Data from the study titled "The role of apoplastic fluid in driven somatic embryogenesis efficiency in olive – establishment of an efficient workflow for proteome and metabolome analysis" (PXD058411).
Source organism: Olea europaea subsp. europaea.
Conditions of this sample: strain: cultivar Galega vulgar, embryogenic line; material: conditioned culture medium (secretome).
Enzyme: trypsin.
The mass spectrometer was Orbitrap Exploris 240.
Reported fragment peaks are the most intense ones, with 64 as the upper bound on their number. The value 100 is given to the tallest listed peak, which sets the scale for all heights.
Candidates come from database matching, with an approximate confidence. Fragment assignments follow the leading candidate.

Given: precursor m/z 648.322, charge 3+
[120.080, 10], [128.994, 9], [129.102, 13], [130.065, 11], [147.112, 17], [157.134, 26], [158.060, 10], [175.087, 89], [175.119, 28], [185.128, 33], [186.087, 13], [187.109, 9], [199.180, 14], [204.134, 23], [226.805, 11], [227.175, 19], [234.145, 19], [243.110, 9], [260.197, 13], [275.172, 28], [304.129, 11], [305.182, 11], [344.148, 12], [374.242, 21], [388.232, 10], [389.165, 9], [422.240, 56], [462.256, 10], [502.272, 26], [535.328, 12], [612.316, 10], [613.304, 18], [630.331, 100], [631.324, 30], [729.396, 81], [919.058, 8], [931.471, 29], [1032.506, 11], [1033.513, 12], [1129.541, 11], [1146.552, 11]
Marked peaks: 175.119 y1 +R | 388.232 y3 +NV | 502.272 y4 +N | 630.331 y5 +Q | 729.396 y6 +V | 931.471 y7 +W(+15.99) | 1032.506 y8 +T | 1146.552 y9 +N | 185.128 b2 +LA | 612.316 b6 | 613.304 y5-NH3 | 1129.541 y9-NH3 | 157.134 a2 | 186.087 internal-AN | 243.110 internal-NQ | 304.129 internal-TW(+15.99) | 1033.513 y8+i
Sequence: LAANQNNANTW(+15.99)VQNNVR
Posterior probability: 90%
Other candidates: none found
Modifications: oxidation on W11
Formula: C80H127N29O28
Calculated monoisotopic mass: 1941.9405 Da
Explained intensity: 49%
Bond coverage: 10 of 16
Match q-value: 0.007
Protein match: Beta-1,3-glucanase (glu-4, Q68V46)
Location: 91-107
Measured neutral mass: 1941.944 Da